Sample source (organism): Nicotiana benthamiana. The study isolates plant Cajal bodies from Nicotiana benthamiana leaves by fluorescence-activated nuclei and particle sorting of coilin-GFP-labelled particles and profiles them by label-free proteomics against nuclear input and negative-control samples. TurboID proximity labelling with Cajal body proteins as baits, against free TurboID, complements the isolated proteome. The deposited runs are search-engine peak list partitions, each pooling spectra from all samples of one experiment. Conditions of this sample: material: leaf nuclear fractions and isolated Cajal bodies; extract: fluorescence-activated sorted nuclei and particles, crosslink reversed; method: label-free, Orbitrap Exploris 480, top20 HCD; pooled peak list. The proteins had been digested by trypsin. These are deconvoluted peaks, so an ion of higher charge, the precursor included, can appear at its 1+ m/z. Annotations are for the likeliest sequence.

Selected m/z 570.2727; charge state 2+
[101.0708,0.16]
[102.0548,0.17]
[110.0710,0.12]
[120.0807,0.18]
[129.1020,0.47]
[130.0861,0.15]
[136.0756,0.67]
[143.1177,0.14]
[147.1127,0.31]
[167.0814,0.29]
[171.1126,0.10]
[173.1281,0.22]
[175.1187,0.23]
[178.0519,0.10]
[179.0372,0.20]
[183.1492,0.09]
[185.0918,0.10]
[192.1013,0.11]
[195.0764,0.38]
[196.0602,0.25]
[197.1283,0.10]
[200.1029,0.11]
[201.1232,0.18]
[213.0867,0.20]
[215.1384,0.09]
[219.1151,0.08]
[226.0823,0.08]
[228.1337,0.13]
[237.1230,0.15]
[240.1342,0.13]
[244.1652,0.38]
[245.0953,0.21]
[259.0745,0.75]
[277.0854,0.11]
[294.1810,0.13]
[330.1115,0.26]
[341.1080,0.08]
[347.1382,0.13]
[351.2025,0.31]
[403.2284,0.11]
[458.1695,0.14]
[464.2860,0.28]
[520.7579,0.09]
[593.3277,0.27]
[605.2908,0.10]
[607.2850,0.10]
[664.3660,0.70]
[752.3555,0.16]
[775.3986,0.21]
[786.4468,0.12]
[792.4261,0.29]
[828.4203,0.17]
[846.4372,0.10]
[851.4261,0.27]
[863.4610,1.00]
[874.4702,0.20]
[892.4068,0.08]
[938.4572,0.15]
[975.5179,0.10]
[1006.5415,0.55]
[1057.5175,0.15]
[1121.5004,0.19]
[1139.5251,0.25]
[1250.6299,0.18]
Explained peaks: 147.1127 y1, 294.1810 y2, 351.2025 y3, 464.2860 y4, 593.3277 y5, 664.3660 y6, 792.4261 y7, 863.4610 y8, 277.0854 b2, 129.1020 y1-H2O, 130.0861 y1-NH3, 775.3986 y7-NH3, 846.4372 y8-NH3, 213.0867 b2-CH4SO, 259.0745 b2-H2O, 330.1115 b3-H2O, 458.1695 b4-H2O, 102.0548 a1, 347.1382 int(M[Oxidation]AQ), 101.0708 immonium Q, 120.0807 immonium F
Top candidate: EM[Oxidation]AQAELGFK
Match probability: 99%
Mods: oxidation on M2 | Chemical formula: C49H78N12O17S | Calculated mass: 1138.5329 Da | Share of listed intensity explained: 45% | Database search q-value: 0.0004 | Order not shown by the fragments: E1-M2